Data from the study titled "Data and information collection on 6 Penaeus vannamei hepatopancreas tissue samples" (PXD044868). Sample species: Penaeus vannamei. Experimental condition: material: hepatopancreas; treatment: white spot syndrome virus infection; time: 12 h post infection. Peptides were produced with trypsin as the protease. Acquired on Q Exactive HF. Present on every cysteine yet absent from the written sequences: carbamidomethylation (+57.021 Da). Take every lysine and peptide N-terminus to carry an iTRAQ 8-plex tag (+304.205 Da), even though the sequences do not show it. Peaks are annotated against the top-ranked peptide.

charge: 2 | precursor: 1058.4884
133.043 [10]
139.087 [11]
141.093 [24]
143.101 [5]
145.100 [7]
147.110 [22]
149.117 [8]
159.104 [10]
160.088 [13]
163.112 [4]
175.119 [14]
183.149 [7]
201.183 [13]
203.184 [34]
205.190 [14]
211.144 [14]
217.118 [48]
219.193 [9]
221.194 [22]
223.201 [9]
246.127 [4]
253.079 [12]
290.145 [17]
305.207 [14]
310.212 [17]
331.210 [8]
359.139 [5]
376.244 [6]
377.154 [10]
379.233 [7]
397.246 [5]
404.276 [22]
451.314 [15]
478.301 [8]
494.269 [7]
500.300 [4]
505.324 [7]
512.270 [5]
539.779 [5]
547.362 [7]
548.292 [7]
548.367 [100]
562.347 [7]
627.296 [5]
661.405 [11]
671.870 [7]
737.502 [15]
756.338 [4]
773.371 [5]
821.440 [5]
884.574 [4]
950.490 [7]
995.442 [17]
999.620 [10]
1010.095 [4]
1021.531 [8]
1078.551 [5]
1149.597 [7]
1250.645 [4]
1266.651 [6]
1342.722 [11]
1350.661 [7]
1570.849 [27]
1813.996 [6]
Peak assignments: [(217.12, "y2 +PT"), (377.15, "y3 +C"), (404.28, "b1 +V"), (505.32, "b2 +T"), (562.35, "b3 +G"), (821.44, "b5 +VC"), (950.49, "b6 +E"), (1021.53, "b7 +A"), (1078.55, "b8 +G"), (1149.60, "b9 +A"), (1250.65, "b10 +T"), (359.14, "y3-H2O"), (133.04, "immonium C(cam)")]
Peptide candidates:
- VTGVCEAGATCITDCPT - 99%
Molecular formula: C78[13C]7H142N23[15N]O32S3; Theoretical neutral mass: 2114.9589 Da; Precursor mass error: +1.6 ppm; Bond coverage: 11 of 16; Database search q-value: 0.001; Taxon: Penaeus vannamei; Termini: one end was not made by the enzyme; Order taken from the database: V4-C5, C11-D14, P16-T17